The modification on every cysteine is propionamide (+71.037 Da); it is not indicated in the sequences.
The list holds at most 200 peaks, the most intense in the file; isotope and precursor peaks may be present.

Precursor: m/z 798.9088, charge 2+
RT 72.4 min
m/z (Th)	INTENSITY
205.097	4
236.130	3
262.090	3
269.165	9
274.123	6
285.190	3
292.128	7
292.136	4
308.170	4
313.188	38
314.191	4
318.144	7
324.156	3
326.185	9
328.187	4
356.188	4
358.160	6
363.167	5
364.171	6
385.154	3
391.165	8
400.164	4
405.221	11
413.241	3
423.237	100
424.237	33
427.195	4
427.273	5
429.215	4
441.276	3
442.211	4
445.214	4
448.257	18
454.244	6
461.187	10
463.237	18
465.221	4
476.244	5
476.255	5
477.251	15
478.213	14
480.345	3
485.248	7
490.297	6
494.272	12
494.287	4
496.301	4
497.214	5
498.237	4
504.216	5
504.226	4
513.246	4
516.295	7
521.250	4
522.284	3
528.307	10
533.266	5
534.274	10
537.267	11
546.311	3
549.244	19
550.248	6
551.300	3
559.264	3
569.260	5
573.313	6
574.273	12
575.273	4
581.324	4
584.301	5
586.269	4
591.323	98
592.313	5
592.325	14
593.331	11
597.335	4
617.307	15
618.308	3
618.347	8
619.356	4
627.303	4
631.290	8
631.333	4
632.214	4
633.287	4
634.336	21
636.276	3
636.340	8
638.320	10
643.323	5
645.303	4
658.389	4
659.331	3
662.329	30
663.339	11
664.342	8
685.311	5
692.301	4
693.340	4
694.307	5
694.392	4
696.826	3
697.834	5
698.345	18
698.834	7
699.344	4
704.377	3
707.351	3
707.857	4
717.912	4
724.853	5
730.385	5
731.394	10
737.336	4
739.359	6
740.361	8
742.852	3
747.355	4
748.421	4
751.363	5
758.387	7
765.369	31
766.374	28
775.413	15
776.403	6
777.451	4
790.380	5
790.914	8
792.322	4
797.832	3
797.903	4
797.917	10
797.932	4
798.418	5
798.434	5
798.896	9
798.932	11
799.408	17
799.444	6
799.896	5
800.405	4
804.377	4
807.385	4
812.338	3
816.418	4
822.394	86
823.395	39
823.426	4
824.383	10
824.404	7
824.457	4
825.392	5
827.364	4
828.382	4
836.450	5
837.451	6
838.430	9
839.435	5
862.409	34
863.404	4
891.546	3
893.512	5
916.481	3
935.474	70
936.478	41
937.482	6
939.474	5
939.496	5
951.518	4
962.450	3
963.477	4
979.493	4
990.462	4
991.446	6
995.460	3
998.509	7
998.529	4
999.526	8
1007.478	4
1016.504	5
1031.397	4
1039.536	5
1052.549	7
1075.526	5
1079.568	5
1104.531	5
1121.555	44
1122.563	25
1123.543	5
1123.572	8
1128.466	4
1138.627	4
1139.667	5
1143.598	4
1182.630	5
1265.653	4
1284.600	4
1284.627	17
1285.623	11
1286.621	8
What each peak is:
269.165: y2
326.185: y3
423.237: y4
494.272: y5
591.323: y6
765.369: y7
822.394: y8
935.474: y9
1121.555: y10
1284.627: y11
313.188: b3
476.255: b4
662.329: b5
775.413: b6
308.170: y3-H2O
405.221: y4-H2O
645.303: b5-NH3
758.387: b6-NH3
724.853: b13-NH3^2+
285.190: a3
448.257: a4
634.336: a5
790.380: p-NH3^2+
292.128: int. QY
363.167: int. AQY
400.164: int. GCPA
442.211: int. LGCP
463.237: int. YWL
549.244: int. AQYW
314.191: b3 13C
424.237: y4 13C
550.248: int. AQYW 13C
592.325: y6 13C
663.339: b5 13C
664.342: b5 13C2
766.374: y7 13C
823.395: y8 13C
824.404: y8 13C2
936.478: y9 13C
937.482: y9 13C2
1122.563: y10 13C
1123.572: y10 13C2
1285.623: y11 13C
1286.621: y11 13C2
Best hit: IAQYWLGCPAPGHL (0.99)
Formula: C75H109N19O18S
Monoisotopic mass: 1595.7919 Da
Matched intensity: 52%
Bonds covered: 10 of 13
Source protein: Vitronectin (VTN, P04004)
Species: Homo sapiens
Neutral mass: 1595.803 Da
Peptide ends: one end was not made by the enzyme
Order not shown by the fragments: I1-Q3, H13-L14

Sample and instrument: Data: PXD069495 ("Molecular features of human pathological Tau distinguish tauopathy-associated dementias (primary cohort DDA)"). Sample from Homo sapiens. The sample: material: cerebral cortex; clinical group: Alzheimer disease; extract: sarkosyl-insoluble fraction. The protease used was trypsin. Measurements were performed with timsTOF Pro as the instrument.